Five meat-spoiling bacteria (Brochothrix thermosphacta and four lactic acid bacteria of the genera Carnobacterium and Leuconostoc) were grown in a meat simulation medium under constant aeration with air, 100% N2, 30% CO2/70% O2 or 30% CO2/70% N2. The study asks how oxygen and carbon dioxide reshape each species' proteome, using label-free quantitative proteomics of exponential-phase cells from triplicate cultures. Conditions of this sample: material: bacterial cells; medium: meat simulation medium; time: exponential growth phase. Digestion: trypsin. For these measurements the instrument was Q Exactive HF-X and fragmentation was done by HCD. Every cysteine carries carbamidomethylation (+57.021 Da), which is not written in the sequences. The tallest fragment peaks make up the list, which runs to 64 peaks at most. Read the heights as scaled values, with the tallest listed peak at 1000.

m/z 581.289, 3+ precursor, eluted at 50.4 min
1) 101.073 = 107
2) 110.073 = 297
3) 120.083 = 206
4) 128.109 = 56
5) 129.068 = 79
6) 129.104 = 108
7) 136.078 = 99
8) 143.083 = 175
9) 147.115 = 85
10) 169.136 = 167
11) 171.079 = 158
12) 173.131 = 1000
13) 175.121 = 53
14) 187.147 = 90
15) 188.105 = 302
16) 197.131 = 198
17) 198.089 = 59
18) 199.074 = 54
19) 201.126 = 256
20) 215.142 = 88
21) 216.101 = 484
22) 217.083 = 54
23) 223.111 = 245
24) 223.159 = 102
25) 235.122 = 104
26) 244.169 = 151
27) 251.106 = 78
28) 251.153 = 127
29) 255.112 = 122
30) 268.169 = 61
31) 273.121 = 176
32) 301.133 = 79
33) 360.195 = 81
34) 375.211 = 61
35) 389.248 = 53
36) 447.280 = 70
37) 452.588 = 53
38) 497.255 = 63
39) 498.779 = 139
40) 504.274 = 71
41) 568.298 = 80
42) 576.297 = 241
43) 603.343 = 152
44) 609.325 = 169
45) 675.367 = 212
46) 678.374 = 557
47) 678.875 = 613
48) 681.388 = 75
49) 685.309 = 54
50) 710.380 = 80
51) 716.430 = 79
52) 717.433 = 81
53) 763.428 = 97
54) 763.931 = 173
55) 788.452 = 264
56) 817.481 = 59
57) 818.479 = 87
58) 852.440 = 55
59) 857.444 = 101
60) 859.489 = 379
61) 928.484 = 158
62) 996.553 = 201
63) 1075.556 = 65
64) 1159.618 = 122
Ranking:
#1 TVSYDTFAFTPHMPK 99%
Molecular formula: C81H116N18O23S; Intensity explained: 28%
Fragment matches:
immonium H: 110.073
immonium F: 120.083
y1-H2O: 129.104
immonium Y: 136.078
y1: 147.115
a2: 173.131
b2: 201.126
y2: 244.169
y3: 375.211
y5: 609.325
y6: 710.380
y7: 857.444
y8: 928.484
y9: 1075.556